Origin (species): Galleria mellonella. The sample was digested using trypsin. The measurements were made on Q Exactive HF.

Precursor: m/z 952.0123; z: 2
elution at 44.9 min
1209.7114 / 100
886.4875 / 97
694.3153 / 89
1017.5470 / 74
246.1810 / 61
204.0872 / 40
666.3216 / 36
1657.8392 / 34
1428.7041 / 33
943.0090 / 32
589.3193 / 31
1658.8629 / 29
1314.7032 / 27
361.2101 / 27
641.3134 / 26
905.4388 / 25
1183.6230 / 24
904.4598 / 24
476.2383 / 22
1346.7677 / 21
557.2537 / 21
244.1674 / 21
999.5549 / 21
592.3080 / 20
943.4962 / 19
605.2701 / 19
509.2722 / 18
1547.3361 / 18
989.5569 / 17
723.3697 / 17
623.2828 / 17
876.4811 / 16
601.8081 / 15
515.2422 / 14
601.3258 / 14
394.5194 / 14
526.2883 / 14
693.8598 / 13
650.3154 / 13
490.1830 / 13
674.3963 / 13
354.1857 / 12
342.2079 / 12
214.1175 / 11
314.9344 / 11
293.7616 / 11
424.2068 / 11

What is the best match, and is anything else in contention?
* APTTADHPILPSIIDDVK | confident, 99%

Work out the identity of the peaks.
246.1810: y2; 361.2101: y3; 476.2383: y4; 589.3193: y5; 886.4875: y8; 1209.7114: y11; 1346.7677: y12; 557.2537: b6; 694.3153: b7; 904.4598: b9; 1017.5470: b10; 509.2722: b10²⁺; 1314.7032: b13; 1657.8392: b16; 1183.6230: b12-H2O; 592.3080: b12-H2O²⁺; 666.3216: a7; 943.0090: prec-H2O²⁺; 943.4962: prec-NH3²⁺; 526.2883: int. PSIID; 623.2828: int. PTTADH; 641.3134: int. PSIIDD

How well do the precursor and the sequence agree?
Since the calculated m/z is 952.0122, the error works out to +0.1 ppm.

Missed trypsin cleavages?
None.

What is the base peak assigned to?
m/z 1209.7114: y11, the last 11 residues (PILPSIIDDVK), charge 1+.